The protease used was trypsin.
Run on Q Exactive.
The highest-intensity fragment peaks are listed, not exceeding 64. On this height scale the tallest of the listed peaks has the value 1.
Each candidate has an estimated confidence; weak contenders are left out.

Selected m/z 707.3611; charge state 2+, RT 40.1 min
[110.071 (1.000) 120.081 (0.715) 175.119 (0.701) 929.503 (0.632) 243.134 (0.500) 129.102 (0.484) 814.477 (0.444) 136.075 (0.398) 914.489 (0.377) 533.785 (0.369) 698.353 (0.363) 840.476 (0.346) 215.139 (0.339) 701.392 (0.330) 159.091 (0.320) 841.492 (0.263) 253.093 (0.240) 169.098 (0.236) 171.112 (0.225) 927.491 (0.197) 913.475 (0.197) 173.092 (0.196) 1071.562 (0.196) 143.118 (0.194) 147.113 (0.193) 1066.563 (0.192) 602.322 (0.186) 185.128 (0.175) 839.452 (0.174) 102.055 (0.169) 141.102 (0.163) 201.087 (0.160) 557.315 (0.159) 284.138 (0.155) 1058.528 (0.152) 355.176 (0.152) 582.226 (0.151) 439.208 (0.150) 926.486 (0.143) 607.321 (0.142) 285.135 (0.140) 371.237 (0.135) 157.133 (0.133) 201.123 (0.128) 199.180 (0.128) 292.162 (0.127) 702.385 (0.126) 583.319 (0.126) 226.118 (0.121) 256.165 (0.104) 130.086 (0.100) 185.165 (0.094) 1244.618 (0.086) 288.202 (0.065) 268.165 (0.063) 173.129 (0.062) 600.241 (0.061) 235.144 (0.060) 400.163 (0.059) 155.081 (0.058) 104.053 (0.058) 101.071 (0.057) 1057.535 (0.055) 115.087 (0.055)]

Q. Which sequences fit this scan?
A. {"EAFHDLVNALER": "near certain, 99%"}

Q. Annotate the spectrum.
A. 102.055: a1, 110.071: imm. H, 120.081: imm. F, 157.133: int AL-28, 173.092: a2, 175.119: y1, 185.128: int AL, 201.087: b2, 215.139: int LE-28, 243.134: int LE, 253.093: int HD, 285.135: int FH, 400.163: int FHD, 533.785: y9(2+), 582.226: b5-18, 600.241: b5, 602.322: y5, 607.321: y10(2+), 698.353: prec-18(2+), 701.392: y6, 814.477: y7, 929.503: y8, 1066.563: y9

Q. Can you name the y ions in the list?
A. y1, y5, y6, y7, y8, y9 and y10.

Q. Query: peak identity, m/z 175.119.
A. The peak at m/z 175.119 is assigned to y1, which represents the last residue (R), charge 1+.

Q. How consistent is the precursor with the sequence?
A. Computed m/z 707.3597, giving +2.0 ppm error.